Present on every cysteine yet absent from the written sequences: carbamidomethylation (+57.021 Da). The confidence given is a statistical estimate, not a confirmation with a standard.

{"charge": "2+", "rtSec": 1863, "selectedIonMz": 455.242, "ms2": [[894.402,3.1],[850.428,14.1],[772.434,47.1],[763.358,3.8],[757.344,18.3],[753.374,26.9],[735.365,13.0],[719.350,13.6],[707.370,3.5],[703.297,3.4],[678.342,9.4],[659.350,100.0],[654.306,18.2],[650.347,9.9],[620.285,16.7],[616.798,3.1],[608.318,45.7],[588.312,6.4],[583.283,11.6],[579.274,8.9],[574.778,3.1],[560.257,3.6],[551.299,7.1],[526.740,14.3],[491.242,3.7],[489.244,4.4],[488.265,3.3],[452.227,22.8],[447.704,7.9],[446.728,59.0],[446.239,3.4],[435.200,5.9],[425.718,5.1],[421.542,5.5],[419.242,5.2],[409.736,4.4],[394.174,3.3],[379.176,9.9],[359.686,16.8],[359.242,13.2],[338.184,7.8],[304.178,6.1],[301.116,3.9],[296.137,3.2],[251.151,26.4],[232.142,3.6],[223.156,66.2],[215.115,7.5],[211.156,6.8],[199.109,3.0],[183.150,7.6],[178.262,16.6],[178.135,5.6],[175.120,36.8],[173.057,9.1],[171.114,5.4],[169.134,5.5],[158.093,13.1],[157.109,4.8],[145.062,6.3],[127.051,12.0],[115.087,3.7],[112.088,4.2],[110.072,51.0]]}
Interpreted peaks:
m/z 175.120: y1+
m/z 232.142: y2+
m/z 491.242: y4+
m/z 654.306: y5+
m/z 753.374: y6+
m/z 419.242: b3+
m/z 579.274: b4+
m/z 678.342: b5+
m/z 735.365: b6+
m/z 157.109: y1-H2O+
m/z 158.093: y1-NH3+
m/z 215.115: y2-NH3+
m/z 650.347: a5+
m/z 707.370: a6+
m/z 446.239: precursor-H2O++
m/z 446.728: precursor-NH3++
m/z 112.088: immonium R-NH3
First choice: RVYCVGR 99%
Modifications: only the fixed ones; Monoisotopic mass: 908.4651 Da; Bond coverage: 6 of 6; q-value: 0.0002; Source protein: Probable fumarylpyruvate hydrolase protein (RHE_CH02701, Q2K6R4); Protein's organism: Rhizobium etli; Residues whose order the peaks leave open: none

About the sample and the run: Species sampled: Rhizobium etli CFN 42. Conditions of this sample: strain: CFN42; material: bacteroids from root nodules; setting: symbiosis with Phaseolus vulgaris; time: 18 days post-inoculation. Proteolysis was carried out with trypsin. Run on LTQ, fragmented with HCD.